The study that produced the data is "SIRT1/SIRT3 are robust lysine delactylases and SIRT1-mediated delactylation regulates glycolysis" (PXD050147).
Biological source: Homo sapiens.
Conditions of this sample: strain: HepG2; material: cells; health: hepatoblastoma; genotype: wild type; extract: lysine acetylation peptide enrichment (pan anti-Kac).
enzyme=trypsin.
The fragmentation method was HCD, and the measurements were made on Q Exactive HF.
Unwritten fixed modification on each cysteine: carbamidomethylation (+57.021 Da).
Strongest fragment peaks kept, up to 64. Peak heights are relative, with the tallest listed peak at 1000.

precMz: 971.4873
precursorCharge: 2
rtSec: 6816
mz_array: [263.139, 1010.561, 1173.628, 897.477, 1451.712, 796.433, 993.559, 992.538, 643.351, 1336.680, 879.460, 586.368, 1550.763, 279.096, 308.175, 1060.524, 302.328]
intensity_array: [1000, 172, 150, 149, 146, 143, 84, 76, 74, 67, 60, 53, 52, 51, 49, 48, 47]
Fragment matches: 263.139: y2; 279.096: YD internal; 796.433: b6; 879.460: b7-H2O; 897.477: b7; 992.538: b8-H2O; 1010.561: b8; 1173.628: b9; 1336.680: b10; 1451.712: b11; 1550.763: b12
Match: LFLDHK(ac)TLYYDVEPF, probability 99%
Elemental formula: C95H132N18O26; Monoisotopic mass: 1940.9560 Da; Error: +2.1 ppm; Share of listed intensity explained: 85%; Cleavages seen: 8 of 14; Termini: one end was not made by the enzyme; Order taken from the database: L1-K6, P14-F15